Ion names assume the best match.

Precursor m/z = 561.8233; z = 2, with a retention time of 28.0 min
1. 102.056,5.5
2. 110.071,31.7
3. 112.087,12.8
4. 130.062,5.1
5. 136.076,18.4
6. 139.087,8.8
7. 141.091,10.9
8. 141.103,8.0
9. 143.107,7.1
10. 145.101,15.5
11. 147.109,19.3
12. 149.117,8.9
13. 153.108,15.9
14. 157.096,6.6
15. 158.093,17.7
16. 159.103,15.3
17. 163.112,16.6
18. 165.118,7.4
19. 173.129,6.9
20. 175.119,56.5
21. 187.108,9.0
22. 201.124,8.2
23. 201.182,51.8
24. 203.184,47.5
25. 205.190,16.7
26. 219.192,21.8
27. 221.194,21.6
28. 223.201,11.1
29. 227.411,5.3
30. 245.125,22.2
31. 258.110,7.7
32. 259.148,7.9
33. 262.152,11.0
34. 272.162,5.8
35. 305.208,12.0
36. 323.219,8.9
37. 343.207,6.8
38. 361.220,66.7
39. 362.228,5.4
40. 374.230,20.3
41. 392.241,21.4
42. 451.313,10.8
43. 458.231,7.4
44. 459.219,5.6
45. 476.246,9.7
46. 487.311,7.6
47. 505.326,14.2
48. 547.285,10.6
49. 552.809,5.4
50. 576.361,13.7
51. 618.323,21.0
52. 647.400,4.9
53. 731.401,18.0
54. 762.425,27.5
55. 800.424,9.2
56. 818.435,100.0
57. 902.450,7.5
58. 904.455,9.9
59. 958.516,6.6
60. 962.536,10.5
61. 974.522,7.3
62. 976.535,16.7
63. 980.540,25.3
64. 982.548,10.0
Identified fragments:
y1: 175.119
y2: 262.152
y3: 361.220
y4: 476.246
y5: 547.285
y6: 618.323
y7: 731.401
b1: 392.241
b2: 505.326
b3: 576.361
b4: 647.400
b5: 762.425
y1-NH3: 158.093
y2-NH3: 245.125
y3-H2O: 343.207
y4-H2O: 458.231
y4-NH3: 459.219
b2-H2O: 487.311
precursor-H2O(2+): 552.809
internal AAD: 258.110
R-NH3 immonium: 112.087
Possible sequences:
1. (itraq8)-SLAADVSR	99%
Modified residues: an iTRAQ 8-plex tag on the N-terminus; Elemental formula: C40[13C]7H83N14[15N]O16; Precursor error: -2.4 ppm; Share of listed intensity explained: 35%; Protein match: Citramalyl-CoA lyase, mitochondrial (CLYBL, A0A8C2NT89)

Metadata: The sample was sourced from Capra hircus. Experimental condition: strain: Anhui white goat; material: ovary; itraq mix: prepubertal and pubertal ovaries. The digesting enzyme was trypsin. Data were collected on Q Exactive HF.